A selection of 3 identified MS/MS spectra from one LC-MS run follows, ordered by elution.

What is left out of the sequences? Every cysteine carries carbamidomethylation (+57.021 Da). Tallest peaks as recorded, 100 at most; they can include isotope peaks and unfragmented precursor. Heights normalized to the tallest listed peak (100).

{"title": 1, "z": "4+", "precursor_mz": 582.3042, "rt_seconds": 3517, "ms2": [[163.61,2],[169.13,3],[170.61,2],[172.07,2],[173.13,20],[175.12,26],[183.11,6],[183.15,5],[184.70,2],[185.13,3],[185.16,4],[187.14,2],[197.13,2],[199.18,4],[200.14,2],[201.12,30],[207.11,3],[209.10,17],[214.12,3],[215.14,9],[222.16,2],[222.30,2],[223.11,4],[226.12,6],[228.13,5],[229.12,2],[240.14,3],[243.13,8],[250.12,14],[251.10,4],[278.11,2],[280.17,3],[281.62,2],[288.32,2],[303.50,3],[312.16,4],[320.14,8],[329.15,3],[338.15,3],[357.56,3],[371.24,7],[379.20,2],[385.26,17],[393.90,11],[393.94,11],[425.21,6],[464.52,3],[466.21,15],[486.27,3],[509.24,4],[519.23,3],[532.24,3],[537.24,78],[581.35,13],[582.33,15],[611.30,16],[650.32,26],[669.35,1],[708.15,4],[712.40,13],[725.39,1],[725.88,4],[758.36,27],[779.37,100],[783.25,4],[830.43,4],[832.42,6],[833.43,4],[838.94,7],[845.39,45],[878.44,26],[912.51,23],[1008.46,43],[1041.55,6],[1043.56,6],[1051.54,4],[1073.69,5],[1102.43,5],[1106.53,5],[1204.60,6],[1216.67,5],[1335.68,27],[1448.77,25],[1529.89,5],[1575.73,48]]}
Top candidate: HAEQALEVLNYESLMGRPIR
Estimated probability: 0.99
PTMs: none; Calculated mass: 2325.1899 Da; Share of listed intensity explained: 58%; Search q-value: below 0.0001
Peaks accounted for: int SL-CO 173.13 | y(1) 175.12 | int SL-H2O 183.11 | int AL 185.13 | int LN-CO 200.14 | int SL 201.12 | b(2) 209.10 | int LE-CO 215.14 | int LN 228.13 | int EV 229.12 | int LE 243.13 | int NY-CO 250.12 | int NY 278.11 | b(3)-H2O 320.14 | int AEQ 329.15 | b(3) 338.15 | y(3) 385.26 | b(4) 466.21 | a(5) 509.24 | b(5)-H2O 519.23 | b(5) 537.24 | b(6) 650.32 | y(6)-NH3 712.40 | b(7) 779.37 | y(14)-NH3++ 830.43 | y(14)++ 838.94 | b(8) 878.44 | y(8)-NH3 912.51 | y(9)-NH3 1041.55 | y(10)-NH3 1204.60 | y(11) 1335.68 | y(12) 1448.77

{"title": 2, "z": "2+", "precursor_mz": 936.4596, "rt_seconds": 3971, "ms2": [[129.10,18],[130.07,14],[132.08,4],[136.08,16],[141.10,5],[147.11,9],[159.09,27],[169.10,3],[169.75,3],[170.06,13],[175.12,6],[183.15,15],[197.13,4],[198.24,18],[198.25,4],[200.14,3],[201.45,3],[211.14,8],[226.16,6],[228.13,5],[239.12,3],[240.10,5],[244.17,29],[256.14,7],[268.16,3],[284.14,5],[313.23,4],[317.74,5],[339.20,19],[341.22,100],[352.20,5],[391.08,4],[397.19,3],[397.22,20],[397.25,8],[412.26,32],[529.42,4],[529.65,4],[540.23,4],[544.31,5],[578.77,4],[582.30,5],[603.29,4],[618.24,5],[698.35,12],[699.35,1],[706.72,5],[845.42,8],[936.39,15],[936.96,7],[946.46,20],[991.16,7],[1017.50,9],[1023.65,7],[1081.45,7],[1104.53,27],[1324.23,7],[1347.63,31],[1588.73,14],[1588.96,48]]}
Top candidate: WPLQGWSATFGGGDAPPK
Estimated probability: 0.99
PTMs: none; Calculated mass: 1870.9002 Da; Share of listed intensity explained: 59%; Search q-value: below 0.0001
Peaks accounted for: y(1)-H2O 129.10 | int AP-CO 141.10 | y(1) 147.11 | Imm-W 159.09 | int AP 169.10 | int PL-CO 183.15 | int PL 211.14 | y(2)-H2O 226.16 | y(2) 244.17 | a(2) 256.14 | b(2) 284.14 | int PLQ 339.20 | y(3) 341.22 | b(3) 397.22 | y(4) 412.26 | b(5) 582.30 | y(8) 698.35 | y(9) 845.42 | y(10) 946.46 | y(11) 1017.50 | y(12) 1104.53 | y(14) 1347.63

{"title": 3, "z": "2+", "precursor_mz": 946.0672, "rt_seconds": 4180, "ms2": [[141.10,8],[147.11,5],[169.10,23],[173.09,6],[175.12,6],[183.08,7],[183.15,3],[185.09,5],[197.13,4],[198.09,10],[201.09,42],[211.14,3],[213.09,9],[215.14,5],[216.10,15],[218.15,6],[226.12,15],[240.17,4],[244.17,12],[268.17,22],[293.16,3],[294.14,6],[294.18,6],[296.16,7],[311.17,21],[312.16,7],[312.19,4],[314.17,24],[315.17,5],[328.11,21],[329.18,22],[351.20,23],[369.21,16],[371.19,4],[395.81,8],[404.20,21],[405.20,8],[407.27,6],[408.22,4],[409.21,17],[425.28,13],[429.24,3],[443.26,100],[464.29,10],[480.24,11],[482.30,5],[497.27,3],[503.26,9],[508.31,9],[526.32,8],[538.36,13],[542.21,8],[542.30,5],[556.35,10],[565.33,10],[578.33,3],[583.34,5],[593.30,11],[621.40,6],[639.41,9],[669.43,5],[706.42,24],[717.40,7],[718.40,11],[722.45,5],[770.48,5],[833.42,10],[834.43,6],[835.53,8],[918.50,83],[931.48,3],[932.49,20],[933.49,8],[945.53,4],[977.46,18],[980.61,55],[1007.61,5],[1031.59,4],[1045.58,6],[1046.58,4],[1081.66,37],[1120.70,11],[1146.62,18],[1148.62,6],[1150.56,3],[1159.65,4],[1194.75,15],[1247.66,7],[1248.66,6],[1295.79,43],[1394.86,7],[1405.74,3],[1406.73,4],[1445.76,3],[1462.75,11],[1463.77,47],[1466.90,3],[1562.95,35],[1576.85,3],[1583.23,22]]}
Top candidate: QSLPAVTITPITLIPQAK
Estimated probability: 0.99
PTMs: none; Calculated mass: 1890.1190 Da; Share of listed intensity explained: 41%; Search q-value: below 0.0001
Peaks accounted for: y(1) 147.11 | b(2)-H2O 198.09 | b(2) 216.10 | y(2) 218.15 | int PAV 268.17 | int ITP-H2O 294.18 | b(3)-H2O 311.17 | b(3)-NH3 312.16 | int ITP 312.19 | b(3) 329.18 | int SLPA 369.21 | b(4)-H2O 408.22 | b(4)-NH3 409.21 | int ITPI 425.28 | y(4) 443.26 | b(5)-NH3 480.24 | y(9)-NH3++ 482.30 | b(5) 497.27 | int PITLI 538.36 | y(5) 556.35 | b(6)-H2O 578.33 | int PAVTIT 583.34 | y(6) 669.43 | y(7) 770.48 | y(9) 980.61 | y(10) 1081.66 | y(11) 1194.75 | y(12) 1295.79 | y(13) 1394.86 | y(15) 1562.95

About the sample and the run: Species sampled: Schistosoma mansoni. Sample details: material: esophageal fragment; time: adult, 45 days after mouse infection. The protease used was trypsin.